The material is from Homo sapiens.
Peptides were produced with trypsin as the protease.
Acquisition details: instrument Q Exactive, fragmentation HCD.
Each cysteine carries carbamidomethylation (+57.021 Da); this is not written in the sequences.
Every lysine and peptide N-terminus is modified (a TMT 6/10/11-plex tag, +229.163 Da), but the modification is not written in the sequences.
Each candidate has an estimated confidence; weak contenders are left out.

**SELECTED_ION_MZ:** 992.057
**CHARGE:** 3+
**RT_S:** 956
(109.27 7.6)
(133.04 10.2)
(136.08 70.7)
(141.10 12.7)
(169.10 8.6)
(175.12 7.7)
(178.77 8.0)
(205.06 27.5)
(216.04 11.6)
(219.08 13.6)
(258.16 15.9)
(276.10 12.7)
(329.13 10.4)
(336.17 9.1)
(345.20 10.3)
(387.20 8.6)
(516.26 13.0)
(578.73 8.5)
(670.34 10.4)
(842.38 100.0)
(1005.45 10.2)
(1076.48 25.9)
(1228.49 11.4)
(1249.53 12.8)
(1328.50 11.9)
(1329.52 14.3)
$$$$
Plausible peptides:
1. DGGGPGGDYAAM[Oxidation]GACPASEQGY[Phospho]EEM[Oxidation]R [leaning, 70%]
2. DGGGPGGDYAAM[Oxidation]GACPAS[Phospho]EQGYEEM[Oxidation]R [doubtful, 20%]
Protein match: Receptor tyrosine-protein kinase erbB-3 (ERBB3, P21860); Residues: 1268-1293; Organism: Homo sapiens; Observed mass: 2973.149 Da
Fragment matches under the best match: 842.38 is b8 | 136.08 is imm Y | 205.06 is int. M[Oxidation]G | 1076.48 is b10 | 258.16 is y2-CH4SO | 219.08 is int. AM[Oxidation] | 516.26 is b4 | 276.10 is int. AM[Oxidation]G | 141.10 is int. PA-CO | 216.04 is imm Y(ph) | 329.13 is int. ACP | 670.34 is b6 | 345.20 is b1 | 133.04 is imm C(cam) | 1005.45 is b9 | 387.20 is y3-CH4SO | 169.10 is int. PA | 175.12 is y1